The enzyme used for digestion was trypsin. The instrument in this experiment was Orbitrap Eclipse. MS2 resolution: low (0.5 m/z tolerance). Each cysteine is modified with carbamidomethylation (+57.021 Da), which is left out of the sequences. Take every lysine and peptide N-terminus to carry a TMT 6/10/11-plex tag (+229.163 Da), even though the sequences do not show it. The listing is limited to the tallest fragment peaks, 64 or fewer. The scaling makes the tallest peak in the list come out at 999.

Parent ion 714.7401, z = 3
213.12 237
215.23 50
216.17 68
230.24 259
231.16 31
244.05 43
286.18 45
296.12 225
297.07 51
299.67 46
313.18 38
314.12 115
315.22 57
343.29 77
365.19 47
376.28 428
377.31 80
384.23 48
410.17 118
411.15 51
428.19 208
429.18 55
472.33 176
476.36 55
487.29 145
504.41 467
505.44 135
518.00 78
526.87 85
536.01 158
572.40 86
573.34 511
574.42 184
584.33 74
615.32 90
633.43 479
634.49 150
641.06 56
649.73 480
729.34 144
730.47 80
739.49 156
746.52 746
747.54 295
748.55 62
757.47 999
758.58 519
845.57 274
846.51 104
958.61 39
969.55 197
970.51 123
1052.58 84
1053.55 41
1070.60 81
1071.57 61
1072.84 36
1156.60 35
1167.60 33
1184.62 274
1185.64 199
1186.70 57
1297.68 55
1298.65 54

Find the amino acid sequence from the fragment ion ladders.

The precursor appears at m/z 714.7401 with charge 3+; its neutral mass is 2141.198 Da.

We read the y series from the C-terminus, starting from water plus a proton (19.018):
y1 376.28: +357.26 = K(+229.16)
y2 504.41: +128.13 = Q
y3 633.43: +129.02 = E
y4 746.52: +113.09 = L/I
y5 845.57: +99.05 = V
y6 958.61: +113.04 = L/I
Interval from the last y ion to the full peptide (MH+): 1183.60 = a gap that this step does not resolve

Series: b; read from: N-terminus; start: a proton (1.007):
b1 343.29: +342.28 = L/I with the terminal +229.16
b2 472.33: +129.04 = E
b3 573.34: +101.01 = T
b5 757.47: +184.13 = a gap (could be A + L/I, or P + S, in either order)
b7 969.55: +212.08 = a gap (could be D + P, or L/I + V, in either order)
b8 1070.60: +101.05 = T
b9 1184.62: +114.02 = N
b10 1297.68: +113.06 = L/I

Combined: LET[gap 184.13][gap 212.08]TNLVLEQK. These steps give only the mass of each gap. Read L as L or I.

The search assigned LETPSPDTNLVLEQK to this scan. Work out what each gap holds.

The gap of 184.13 is PS, calculated 184.085.
The gap of 212.08 is PD, calculated 212.080.
Total: 2141.199 Da calculated, 2141.198 Da from the precursor.

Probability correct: 99%
Fragment ions: 343.29 [b1+], 376.28 [y1+], 377.31 [y1+ iso1], 472.33 [b2+], 476.36 [b7-H2O++], 487.29 [y2-NH3+], 504.41 [y2+], 505.44 [y2+ iso1], 526.87 [b8-H2O++], 536.01 [b8++], 573.34 [b3+], 574.42 [b3+ iso1], 615.32 [y3-H2O+], 633.43 [y3+], 634.49 [y3+ iso1], 649.73 [b10++], 739.49 [b5-H2O+], 746.52 [y4+], 747.54 [y4+ iso1], 757.47 [b5+], 758.58 [b5+ iso1], 845.57 [y5+], 846.51 [y5+ iso1], 958.61 [y6+], 969.55 [b7+], 970.51 [b7+ iso1], 1052.58 [b8-H2O+], 1053.55 [b8-H2O+ iso1], 1070.60 [b8+], 1071.57 [b8+ iso1], 1167.60 [b9-NH3+], 1184.62 [b9+], 1185.64 [b9+ iso1], 1297.68 [b10+], 1298.65 [b10+ iso1]